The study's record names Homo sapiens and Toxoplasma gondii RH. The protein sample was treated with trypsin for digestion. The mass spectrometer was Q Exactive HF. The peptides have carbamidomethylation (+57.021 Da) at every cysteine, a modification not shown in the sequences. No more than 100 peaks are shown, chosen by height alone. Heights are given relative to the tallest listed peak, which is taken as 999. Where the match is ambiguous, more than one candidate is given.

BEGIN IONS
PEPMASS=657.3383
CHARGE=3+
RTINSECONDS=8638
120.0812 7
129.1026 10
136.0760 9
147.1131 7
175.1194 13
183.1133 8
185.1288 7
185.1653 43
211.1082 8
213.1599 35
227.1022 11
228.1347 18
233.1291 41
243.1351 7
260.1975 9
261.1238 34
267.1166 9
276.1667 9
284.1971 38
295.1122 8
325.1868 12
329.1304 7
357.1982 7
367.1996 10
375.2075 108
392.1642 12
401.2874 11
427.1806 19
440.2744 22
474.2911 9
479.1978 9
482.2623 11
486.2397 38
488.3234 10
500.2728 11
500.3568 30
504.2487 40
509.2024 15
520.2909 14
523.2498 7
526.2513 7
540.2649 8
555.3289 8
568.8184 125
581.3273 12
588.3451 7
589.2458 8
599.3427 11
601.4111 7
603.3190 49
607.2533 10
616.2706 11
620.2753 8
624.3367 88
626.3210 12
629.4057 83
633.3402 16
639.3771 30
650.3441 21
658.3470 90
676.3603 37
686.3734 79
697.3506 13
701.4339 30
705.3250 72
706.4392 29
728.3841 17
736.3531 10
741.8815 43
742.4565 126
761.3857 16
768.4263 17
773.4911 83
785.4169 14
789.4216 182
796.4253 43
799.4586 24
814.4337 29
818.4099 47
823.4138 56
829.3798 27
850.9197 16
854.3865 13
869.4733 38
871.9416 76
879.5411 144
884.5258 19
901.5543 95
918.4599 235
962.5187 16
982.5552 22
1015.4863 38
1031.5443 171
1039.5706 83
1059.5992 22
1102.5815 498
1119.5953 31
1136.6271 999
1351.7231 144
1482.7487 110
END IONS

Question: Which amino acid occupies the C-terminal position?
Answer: R, arginine.

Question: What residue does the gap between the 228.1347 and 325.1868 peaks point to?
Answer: Subtraction gives 97.0521, which matches the residue mass of proline (P) (97.0528).

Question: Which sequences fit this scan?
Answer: INPYMSQPCHIEVILR [near certain, 99%]

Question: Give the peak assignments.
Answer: imm. Y 136.0760, y1 175.1194, b2-NH3 211.1082, b2 228.1347, internal-PY-CO 233.1291, internal-IE 243.1351, internal-PY 261.1238, internal-YM-CO 267.1166, internal-YM 295.1122, b3 325.1868, internal-PYM 392.1642, y3 401.2874, y7++ 440.2744, internal-PYMS 479.1978, y4 500.3568, y8++ 520.2909, y9++ 568.8184, internal-PYMSQ 607.2533, y10-NH3++ 624.3367, y11++ 676.3603, y12++ 741.8815, y13++ 823.4138, y14++ 871.9416, y7 879.5411, y8 1039.5706, y9-NH3 1119.5953, y9 1136.6271, y11 1351.7231, y12 1482.7487
Likely interfering peptide: LVALESVVEPMK, charge 2, m/z 657.87; its peaks: y1 147.1131, b2 213.1599, b3 284.1971, y3 375.2075, y4 504.2487, y5 603.3190, y7 789.4216, y8 918.4599, y9 1031.5443, y10 1102.5815